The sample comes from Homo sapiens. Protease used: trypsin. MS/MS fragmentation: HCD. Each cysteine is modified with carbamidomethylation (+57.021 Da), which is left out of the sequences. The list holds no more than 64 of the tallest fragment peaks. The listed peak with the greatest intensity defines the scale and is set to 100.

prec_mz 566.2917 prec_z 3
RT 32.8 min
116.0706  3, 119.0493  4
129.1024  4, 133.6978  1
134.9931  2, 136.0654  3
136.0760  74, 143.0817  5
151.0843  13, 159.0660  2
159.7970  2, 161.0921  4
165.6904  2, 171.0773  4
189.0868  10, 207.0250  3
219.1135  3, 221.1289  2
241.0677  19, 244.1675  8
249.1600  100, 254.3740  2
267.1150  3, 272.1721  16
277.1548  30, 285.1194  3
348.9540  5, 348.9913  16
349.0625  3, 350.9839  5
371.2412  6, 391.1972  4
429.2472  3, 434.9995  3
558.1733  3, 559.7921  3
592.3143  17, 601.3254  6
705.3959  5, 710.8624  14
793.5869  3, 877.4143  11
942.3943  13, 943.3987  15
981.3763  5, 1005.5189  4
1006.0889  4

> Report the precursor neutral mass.
1695.853 Da, i.e. (m/z − 1.00728) × 3.

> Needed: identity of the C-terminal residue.
R = arginine.

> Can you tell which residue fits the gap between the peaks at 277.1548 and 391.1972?
It works out to 114.0424, which fits asparagine (N) (residue mass 114.0429).

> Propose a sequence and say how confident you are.
YLNSTLKEM[Oxidation]TEVPR
Estimated confidence: firm

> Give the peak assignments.
136.0760 Imm-Y | 161.0921 internal ST-CO | 171.0773 internal ST-H2O | 189.0868 internal ST | 249.1600 a2 | 272.1721 y2 | 277.1548 b2 | 371.2412 y3 | 391.1972 b3 | 559.7921 y9++ | 601.3254 y5 | 710.8624 y12++ | 877.4143 y7 | 1005.5189 y8

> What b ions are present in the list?
b2 and b3.

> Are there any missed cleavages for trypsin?
Missed after K7; count 1.